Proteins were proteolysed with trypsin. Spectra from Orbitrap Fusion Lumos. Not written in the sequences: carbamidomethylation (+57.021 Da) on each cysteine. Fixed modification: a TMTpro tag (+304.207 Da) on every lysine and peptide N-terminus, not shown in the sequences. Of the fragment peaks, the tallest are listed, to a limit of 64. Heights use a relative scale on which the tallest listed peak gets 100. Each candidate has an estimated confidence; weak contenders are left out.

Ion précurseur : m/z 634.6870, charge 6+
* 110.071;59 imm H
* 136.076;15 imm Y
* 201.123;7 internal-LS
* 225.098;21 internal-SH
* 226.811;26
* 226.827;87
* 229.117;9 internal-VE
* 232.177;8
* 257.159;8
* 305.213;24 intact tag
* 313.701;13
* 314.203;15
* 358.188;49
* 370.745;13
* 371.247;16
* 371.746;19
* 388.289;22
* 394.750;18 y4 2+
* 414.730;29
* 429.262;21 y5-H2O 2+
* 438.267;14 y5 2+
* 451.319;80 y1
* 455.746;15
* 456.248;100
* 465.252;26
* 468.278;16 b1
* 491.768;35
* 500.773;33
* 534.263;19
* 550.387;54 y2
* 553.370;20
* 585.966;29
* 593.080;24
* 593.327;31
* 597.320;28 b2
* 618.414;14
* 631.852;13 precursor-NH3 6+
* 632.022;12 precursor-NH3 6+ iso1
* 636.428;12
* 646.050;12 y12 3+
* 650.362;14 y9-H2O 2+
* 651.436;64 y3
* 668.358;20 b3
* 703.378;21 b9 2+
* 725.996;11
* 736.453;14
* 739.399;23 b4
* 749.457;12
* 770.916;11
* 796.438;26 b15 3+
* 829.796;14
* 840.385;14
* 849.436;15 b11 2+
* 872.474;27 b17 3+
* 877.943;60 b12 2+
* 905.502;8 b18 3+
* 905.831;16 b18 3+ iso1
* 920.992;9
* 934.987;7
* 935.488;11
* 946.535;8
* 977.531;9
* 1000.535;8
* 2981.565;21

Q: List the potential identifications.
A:
#1 YEAAHLRPYYEGLSKVEVVDSHTVK (prob. 99%)

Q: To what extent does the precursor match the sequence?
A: By calculation the m/z is 634.6885, which means an error of -2.4 ppm.

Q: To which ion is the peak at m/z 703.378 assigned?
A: Assignment for m/z 703.378: b9 2+, i.e. the first 9 residues (YEAAHLRPY), charge 2+.